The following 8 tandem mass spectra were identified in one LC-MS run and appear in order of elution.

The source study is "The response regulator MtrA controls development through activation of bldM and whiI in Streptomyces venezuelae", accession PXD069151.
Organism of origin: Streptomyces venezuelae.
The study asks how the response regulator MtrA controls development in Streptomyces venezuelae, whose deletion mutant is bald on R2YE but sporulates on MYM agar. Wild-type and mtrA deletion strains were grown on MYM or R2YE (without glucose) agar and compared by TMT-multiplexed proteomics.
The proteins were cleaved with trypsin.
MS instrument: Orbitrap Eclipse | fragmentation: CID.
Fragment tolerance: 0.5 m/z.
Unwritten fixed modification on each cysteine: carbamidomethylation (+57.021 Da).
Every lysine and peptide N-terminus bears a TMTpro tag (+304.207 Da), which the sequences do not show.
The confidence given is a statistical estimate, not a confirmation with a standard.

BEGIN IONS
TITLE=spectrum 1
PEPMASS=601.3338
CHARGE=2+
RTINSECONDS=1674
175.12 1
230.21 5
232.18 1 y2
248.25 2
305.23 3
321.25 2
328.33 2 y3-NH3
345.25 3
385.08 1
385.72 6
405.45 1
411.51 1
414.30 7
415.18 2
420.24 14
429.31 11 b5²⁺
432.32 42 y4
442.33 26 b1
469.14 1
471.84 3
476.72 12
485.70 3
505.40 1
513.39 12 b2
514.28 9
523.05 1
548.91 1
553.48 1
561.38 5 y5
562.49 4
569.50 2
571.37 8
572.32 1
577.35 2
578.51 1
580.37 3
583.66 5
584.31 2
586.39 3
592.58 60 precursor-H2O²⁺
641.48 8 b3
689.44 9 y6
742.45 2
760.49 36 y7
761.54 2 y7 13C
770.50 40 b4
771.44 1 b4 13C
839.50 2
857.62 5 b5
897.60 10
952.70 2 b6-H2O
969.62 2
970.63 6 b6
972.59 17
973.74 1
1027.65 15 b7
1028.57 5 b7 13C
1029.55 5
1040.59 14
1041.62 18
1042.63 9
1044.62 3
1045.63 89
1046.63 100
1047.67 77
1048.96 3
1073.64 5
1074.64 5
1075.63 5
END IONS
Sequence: HAQESLGR - 99%

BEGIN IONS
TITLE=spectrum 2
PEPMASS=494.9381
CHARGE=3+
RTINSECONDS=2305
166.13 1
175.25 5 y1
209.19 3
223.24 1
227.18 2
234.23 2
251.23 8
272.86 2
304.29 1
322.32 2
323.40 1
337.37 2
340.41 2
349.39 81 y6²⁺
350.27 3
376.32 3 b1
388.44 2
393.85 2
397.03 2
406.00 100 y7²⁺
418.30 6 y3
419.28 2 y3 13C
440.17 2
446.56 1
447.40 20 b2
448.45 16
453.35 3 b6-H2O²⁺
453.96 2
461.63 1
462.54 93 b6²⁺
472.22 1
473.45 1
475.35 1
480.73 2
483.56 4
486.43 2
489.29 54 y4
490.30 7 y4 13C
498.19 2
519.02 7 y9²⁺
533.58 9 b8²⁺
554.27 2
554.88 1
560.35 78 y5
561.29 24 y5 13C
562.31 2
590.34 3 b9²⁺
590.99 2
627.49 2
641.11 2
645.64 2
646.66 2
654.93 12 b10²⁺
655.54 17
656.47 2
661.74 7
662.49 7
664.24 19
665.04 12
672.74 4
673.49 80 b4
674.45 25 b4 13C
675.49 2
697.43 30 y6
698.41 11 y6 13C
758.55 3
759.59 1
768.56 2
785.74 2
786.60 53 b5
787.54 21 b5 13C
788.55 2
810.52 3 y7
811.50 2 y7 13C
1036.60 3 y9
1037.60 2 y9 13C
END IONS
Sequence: AAPEIHAANER - 99%

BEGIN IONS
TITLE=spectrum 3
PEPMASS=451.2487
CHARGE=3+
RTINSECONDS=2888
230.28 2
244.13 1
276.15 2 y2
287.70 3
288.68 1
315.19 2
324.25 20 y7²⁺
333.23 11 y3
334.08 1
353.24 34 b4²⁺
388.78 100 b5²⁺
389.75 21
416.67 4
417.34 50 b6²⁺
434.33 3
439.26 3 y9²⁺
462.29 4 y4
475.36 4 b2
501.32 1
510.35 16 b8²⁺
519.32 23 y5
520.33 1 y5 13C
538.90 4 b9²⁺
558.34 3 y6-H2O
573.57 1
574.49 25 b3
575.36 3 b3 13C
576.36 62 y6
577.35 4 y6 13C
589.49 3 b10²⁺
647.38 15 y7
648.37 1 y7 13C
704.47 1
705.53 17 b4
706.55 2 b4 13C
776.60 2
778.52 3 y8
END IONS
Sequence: AVVMAGGEGTR - 99%

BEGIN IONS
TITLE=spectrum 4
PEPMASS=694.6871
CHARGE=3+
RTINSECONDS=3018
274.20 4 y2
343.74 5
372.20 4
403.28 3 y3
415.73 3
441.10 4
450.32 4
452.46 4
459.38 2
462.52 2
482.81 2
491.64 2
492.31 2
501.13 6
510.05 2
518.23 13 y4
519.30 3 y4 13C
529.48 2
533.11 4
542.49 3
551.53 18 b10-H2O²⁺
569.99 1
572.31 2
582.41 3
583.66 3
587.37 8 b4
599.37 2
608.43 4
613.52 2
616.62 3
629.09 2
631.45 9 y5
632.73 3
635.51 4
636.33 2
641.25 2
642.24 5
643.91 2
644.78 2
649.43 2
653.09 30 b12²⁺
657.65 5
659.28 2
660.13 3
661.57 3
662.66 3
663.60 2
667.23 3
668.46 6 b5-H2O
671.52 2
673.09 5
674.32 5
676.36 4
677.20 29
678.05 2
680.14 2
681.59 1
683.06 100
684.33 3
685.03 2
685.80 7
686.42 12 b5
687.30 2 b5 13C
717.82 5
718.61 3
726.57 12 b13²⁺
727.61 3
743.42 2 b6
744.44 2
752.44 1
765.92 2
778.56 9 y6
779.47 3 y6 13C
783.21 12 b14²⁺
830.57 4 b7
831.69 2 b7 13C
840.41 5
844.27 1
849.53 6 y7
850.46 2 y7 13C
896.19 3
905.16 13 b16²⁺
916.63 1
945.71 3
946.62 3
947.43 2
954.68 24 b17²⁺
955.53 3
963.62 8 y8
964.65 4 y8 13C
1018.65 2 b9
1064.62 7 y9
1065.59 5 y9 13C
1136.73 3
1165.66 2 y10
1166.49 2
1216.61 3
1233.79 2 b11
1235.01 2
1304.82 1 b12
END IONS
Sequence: GGPAVGSSTTNAM[Oxidation]IDEVR - 99%

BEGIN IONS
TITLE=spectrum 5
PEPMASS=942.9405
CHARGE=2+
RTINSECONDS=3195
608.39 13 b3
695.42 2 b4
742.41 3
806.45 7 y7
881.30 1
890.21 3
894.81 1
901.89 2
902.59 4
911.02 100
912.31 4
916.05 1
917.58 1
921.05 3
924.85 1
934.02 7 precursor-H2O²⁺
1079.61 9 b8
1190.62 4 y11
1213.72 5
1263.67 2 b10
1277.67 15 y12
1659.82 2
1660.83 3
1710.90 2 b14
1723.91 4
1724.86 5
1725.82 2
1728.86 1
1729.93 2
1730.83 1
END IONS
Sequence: GMDSPTADIANM[Oxidation]GER - 90%

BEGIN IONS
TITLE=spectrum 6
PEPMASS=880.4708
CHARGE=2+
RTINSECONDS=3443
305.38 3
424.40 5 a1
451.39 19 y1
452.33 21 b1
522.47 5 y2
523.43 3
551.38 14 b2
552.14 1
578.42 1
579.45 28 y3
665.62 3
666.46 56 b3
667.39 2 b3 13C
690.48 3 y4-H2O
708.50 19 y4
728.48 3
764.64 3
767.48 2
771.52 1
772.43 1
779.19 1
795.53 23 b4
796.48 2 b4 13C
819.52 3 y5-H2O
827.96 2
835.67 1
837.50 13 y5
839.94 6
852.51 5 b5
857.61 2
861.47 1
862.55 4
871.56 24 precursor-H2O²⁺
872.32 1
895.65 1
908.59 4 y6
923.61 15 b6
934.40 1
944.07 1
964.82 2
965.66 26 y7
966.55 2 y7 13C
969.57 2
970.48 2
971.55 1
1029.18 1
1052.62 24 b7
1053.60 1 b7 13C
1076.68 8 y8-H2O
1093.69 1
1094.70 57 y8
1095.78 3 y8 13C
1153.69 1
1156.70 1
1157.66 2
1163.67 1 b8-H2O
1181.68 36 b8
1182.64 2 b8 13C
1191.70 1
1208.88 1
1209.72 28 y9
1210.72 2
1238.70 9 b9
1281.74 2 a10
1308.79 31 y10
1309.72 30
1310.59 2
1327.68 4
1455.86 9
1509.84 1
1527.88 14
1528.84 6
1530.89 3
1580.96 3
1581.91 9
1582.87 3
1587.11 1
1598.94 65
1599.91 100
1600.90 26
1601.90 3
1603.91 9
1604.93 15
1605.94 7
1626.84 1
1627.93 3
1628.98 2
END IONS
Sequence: FVDEGAEEGAK - 99%

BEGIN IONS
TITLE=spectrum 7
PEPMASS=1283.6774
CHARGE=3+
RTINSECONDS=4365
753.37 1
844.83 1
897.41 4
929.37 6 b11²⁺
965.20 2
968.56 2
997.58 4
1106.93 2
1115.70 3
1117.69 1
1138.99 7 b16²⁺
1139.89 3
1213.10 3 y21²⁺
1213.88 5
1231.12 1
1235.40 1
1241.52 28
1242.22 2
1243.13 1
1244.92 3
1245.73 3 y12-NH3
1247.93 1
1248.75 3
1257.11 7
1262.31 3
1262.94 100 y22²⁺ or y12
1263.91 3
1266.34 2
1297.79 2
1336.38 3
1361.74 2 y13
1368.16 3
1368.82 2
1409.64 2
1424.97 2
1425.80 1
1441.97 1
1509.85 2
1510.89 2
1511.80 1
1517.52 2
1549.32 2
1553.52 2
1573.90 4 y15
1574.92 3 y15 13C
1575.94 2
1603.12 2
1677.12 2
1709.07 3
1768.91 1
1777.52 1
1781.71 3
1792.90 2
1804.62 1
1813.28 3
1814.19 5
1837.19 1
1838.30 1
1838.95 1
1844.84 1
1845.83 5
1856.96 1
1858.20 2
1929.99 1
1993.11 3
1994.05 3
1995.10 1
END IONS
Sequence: EYGVSQM[Oxidation]PIVKPGAGHPDVM[Oxidation]AAEVVGSVVER - 90%

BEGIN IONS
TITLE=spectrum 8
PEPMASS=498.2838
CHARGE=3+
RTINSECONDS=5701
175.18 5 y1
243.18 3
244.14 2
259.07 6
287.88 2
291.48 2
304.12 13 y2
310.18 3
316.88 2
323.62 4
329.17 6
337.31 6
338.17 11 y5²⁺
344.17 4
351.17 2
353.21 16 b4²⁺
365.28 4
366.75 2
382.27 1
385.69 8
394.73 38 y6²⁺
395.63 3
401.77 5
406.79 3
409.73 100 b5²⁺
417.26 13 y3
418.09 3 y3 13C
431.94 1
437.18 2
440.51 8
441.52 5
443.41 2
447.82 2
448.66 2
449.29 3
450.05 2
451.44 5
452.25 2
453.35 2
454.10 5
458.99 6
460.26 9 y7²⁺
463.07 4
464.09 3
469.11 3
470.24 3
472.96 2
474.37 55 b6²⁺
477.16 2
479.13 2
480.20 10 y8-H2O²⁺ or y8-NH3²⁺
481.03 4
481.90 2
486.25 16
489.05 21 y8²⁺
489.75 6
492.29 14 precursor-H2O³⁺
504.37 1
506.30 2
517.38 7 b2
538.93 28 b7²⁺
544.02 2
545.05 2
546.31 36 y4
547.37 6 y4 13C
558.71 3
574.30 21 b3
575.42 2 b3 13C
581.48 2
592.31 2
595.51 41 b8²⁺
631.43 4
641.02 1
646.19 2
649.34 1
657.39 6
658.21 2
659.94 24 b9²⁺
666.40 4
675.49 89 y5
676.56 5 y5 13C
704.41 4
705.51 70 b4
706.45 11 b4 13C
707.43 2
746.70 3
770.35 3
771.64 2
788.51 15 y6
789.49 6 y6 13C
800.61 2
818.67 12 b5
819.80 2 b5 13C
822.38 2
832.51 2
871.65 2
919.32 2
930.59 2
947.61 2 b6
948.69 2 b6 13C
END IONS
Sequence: VLGMIEEIER - 99%